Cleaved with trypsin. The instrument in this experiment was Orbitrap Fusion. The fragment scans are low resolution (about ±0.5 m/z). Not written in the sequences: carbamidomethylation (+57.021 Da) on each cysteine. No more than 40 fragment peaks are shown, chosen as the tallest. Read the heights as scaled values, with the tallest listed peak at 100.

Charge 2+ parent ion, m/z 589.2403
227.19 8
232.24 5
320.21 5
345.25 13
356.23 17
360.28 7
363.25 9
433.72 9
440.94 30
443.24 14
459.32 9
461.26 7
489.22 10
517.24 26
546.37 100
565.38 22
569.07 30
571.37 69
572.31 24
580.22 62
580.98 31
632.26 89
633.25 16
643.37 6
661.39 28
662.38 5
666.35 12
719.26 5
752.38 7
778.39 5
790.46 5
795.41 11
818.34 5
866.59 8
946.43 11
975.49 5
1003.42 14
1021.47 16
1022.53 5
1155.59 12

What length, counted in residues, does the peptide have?
Number of residues: 10.

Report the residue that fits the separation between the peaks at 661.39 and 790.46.
The step is 129.07; glutamate (E) has residue mass 129.04 and matches it.

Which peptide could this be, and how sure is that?
EEEEEDGQGR
Conf.: high
Alternative assignments: -

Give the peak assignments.
y2 232.24; y6 661.39; y7 790.46; b4 517.24; b7 818.34; b8 946.43; b9 1003.42; y6-H2O 643.37; a4 489.22; a9 975.49; p-H2O 2+ 580.22; y6 M+1 662.38

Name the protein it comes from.
Sphingolipid long chain base-responsive protein PIL1 (PIL1, P53252), residues 288 to 297.